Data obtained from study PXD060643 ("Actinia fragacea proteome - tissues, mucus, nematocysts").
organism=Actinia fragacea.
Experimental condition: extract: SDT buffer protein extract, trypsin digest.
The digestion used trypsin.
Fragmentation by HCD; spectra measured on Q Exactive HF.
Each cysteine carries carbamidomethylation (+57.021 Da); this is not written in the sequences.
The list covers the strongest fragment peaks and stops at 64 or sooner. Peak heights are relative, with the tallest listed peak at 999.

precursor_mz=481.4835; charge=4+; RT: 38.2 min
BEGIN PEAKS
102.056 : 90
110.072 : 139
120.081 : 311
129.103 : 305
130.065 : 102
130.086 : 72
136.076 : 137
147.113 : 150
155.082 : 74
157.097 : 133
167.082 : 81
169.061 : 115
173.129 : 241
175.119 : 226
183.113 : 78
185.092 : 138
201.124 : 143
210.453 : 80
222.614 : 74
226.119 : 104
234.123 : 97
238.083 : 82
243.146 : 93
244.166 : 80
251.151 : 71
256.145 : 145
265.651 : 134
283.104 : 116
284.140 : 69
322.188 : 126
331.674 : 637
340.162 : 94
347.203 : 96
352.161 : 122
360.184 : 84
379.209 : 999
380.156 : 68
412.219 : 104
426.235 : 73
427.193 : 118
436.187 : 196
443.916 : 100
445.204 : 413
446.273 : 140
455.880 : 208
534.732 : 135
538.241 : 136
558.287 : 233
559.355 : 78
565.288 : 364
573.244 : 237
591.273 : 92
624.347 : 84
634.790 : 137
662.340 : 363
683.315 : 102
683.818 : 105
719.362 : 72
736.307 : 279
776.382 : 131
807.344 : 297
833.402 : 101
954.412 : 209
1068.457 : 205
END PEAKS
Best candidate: NKDSLPSLNFAYHCEK
Reliability: confident, 99%
Modifications: only the fixed ones; Chemical formula: C84H127N23O27S; Error: +2.9 ppm; Explained intensity: 43%; Backbone bonds with an ion: 12 of 15; Protein: chitinase (LOC116307000, A0A6P8J0J2)
Marked peaks:
102.056	imm(E)
110.072	imm(H)
120.081	imm(F)
129.103	y(1)-18
130.086	y(1)-17
136.076	imm(Y)
147.113	y(1)
226.119	b(2)-17
243.146	b(2)
340.162	b(3)-18
412.219	PSLN internal
427.193	b(4)-18
436.187	y(3)
445.204	b(4)
455.880	y(11)^3
534.732	y(8)^2
558.287	b(5)
573.244	y(4)
591.273	y(9)^2
634.790	y(10)^2
683.315	y(11)^2
683.818	y(11)^2 M+1
736.307	y(5)
807.344	y(6)
954.412	y(7)
1068.457	y(8)